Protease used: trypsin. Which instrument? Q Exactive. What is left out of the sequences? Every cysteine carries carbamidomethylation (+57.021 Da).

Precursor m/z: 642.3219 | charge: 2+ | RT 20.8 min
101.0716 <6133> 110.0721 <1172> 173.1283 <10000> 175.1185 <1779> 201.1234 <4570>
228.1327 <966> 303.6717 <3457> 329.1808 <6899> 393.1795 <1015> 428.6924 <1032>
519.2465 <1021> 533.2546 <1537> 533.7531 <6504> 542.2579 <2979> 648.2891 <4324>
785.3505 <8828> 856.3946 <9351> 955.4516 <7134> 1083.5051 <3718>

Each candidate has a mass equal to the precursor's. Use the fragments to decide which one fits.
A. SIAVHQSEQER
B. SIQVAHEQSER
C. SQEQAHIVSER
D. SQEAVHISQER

The answer is B, SIQVAHEQSER.

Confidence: firm
Peak annotations: 101.0716 = imm Q, 110.0721 = imm H, 173.1283 = a2, 175.1185 = y1, 201.1234 = b2, 228.1327 = int(QV), 329.1808 = b3, 393.1795 = y6²⁺, 428.6924 = y7²⁺, 519.2465 = y4, 533.2546 = y9-H2O²⁺, 533.7531 = y9-NH3²⁺, 542.2579 = y9²⁺, 648.2891 = y5, 785.3505 = y6, 856.3946 = y7, 955.4516 = y8, 1083.5051 = y9